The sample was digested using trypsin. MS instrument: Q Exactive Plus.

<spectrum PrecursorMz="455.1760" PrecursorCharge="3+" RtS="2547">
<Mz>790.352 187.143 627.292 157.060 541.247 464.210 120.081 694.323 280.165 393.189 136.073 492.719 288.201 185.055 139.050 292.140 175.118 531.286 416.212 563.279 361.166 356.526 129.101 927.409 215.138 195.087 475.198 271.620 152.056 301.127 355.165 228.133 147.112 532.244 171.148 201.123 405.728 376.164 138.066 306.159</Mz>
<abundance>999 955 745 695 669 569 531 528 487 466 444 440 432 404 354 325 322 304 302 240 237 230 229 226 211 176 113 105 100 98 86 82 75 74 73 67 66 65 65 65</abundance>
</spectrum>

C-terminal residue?
It is arginine (R).

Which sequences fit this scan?
S(+79.97)DPGHYSFSMR (0.99)

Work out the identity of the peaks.
y1 175.118, y2 306.159, y3 393.189, y5 627.292, y6 790.352, y7 927.409, y7^2 464.210, y8^2 492.719, y9^2 541.247, y9^3 361.166, y3-NH3 376.164, y9-H2O^2 532.244, b2-H3PO4 185.055, int(GH) 195.087, int(PGH) 292.140, int(HY) 301.127, imm. F 120.081, imm. Y 136.073